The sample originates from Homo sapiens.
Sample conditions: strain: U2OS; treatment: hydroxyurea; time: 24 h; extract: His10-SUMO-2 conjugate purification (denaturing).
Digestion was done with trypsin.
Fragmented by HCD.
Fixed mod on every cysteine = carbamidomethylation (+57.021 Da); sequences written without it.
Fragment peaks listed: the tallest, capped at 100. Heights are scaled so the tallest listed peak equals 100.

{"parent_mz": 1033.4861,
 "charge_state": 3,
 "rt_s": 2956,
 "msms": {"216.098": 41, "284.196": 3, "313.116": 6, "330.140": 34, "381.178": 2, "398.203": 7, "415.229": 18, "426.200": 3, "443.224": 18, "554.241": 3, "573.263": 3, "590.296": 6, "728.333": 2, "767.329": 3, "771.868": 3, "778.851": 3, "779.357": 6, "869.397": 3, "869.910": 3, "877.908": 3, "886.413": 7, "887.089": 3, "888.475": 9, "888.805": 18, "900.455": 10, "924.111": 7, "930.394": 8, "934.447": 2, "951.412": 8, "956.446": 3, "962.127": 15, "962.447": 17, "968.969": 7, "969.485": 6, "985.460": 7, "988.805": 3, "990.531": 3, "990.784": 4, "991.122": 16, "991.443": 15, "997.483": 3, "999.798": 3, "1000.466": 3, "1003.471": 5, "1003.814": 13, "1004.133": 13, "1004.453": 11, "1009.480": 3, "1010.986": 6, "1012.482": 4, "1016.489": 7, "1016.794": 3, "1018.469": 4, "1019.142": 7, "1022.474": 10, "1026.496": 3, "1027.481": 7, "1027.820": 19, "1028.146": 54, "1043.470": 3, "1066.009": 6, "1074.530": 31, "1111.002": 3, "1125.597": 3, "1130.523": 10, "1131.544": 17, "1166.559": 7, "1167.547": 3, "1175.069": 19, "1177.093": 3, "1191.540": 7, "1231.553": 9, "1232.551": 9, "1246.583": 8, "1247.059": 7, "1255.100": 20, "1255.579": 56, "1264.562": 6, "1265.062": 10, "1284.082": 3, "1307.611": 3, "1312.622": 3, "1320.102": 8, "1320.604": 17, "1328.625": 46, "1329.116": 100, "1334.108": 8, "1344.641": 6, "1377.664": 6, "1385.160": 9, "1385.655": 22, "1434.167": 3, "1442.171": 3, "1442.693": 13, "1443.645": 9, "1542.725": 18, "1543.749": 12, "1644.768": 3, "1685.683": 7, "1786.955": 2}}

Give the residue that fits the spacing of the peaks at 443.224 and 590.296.
The distance between the peaks is 147.072, which fits the residue mass of phenylalanine (F), 147.068.

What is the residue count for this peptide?
The peptide is 26 residues long.

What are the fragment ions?
216.098  b2
313.116  b3-NH3
330.140  b3
415.229  a4
426.200  b4-NH3
443.224  b4
573.263  b5-NH3
590.296  b5
728.333  b12 2+
767.329  y6
771.868  y13 2+
778.851  b13 2+
779.357  b13 2+ isotope
869.397  b15-NH3 2+
877.908  b15 2+
900.455  y15 2+
930.394  y7
934.447  b16 2+
951.412  b8
968.969  y16 2+
999.798  y25 3+
1027.481  p-H2O 3+
1027.820  p-NH3 3+
1028.146  p-NH3 3+ isotope
1043.470  y8
1066.009  y18-NH3 2+
1074.530  y18 2+
1130.523  y9
1131.544  y19 2+
1166.559  b20 2+
1175.069  y20 2+
1231.553  y10
1232.551  y10 isotope
1246.583  b21 2+
1255.100  y21 2+
1320.102  y22-NH3 2+
1320.604  y22-NH3 2+ isotope
1328.625  y22 2+
1329.116  y22 2+ isotope
1344.641  y11
1385.160  y23 2+
1385.655  y23 2+ isotope
1442.171  y24 2+
1542.725  y13

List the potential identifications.
TNNIFCSNPNHRTPTLTSIYCRGCSK (confidence 99%)